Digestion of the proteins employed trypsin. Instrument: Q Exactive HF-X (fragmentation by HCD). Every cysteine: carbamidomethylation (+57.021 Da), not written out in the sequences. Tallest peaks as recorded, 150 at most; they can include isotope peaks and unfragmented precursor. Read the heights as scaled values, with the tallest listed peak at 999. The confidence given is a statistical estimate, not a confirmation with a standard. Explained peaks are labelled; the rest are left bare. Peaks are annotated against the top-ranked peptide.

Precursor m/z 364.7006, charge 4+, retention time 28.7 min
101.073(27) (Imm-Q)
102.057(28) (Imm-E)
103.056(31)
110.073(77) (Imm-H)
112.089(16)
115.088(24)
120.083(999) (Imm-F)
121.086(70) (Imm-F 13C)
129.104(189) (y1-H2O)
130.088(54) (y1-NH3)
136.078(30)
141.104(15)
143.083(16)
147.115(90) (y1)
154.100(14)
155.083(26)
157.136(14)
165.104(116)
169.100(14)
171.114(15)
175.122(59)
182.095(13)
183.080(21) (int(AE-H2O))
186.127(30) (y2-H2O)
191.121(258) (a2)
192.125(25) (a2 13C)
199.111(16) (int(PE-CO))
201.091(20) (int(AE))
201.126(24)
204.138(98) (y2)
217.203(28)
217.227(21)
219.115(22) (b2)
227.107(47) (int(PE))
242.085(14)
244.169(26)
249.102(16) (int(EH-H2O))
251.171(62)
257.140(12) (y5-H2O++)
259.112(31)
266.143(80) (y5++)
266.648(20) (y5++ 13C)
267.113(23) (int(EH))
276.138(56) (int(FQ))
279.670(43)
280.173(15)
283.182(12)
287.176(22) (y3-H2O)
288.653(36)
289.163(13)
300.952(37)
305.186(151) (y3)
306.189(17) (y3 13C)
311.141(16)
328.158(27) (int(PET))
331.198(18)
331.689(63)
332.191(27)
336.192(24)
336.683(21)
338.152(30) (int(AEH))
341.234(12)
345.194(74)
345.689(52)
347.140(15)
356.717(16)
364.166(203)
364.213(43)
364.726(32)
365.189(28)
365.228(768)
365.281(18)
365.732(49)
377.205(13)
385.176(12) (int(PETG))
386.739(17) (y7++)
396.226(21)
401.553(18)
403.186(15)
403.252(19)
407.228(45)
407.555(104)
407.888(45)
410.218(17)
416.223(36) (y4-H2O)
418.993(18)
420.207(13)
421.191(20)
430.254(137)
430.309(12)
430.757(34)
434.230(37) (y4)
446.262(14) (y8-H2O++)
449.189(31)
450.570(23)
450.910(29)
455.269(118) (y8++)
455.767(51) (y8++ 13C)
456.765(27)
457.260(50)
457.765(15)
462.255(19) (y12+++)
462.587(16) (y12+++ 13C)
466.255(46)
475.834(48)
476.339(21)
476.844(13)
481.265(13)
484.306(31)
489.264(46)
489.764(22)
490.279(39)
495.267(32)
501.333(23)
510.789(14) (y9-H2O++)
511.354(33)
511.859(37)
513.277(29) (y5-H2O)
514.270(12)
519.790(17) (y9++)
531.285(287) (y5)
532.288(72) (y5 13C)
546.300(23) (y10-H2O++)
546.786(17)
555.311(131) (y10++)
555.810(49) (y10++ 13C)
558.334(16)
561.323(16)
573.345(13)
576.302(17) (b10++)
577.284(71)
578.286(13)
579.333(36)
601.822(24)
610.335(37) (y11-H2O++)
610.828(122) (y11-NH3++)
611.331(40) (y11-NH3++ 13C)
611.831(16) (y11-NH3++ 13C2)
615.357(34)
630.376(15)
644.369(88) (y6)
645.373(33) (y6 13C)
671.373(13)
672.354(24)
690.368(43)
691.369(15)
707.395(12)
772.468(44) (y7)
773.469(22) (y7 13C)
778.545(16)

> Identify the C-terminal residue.
It is lysine (K).

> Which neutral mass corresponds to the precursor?
1454.773 Da, which is the difference m/z − 1.00728 multiplied by 4.

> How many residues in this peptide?
Peptide length = 13 residues.

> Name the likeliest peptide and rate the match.
  AFQAEHKLPETGK | 99%